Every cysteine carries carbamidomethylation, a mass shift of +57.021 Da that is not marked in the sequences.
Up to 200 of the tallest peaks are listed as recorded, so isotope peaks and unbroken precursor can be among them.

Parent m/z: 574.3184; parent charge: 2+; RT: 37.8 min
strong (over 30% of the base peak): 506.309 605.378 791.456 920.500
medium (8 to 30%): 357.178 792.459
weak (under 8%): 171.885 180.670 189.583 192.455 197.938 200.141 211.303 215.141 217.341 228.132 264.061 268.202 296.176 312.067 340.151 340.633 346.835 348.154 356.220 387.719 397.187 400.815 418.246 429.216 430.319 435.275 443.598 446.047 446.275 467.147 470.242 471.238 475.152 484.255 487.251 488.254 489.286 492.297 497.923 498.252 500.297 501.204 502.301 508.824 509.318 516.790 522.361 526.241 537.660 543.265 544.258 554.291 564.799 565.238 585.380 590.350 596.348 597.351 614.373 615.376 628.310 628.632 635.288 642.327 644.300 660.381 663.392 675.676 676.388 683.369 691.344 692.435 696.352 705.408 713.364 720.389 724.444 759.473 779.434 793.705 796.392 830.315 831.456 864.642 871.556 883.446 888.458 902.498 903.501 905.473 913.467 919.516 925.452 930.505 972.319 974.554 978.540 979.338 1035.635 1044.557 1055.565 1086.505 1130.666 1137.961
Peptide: [Carbamyl]-ALEWLGFIR
Confidence: 0.85
Next best: something unlisted (prob. 0.15)
Formula: C55H82N14O13
Share of listed intensity explained: 51%
Stretches of unproven order: A1-L2, F7-R9
Fragment ions: 435.275 -> y3 +FIR | 492.297 -> y4 +G | 605.378 -> y5 +L | 791.456 -> y6 +W | 920.500 -> y7 +E | 228.132 -> b2 +[Carbamyl]-AL | 357.178 -> b3 +E | 543.265 -> b4 +W | 713.364 -> b6 +LG | 418.246 -> y3-NH3 | 387.719 -> y6-NH3^2+ | 902.498 -> y7-H2O | 200.141 -> a2 | 429.216 -> internal LEW | 792.459 -> y6 isotope | 903.501 -> y7-H2O isotope

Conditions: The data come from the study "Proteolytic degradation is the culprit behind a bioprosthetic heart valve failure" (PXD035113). The sample material stems from Homo sapiens. The sample was digested using trypsin. The spectra were recorded on maXis.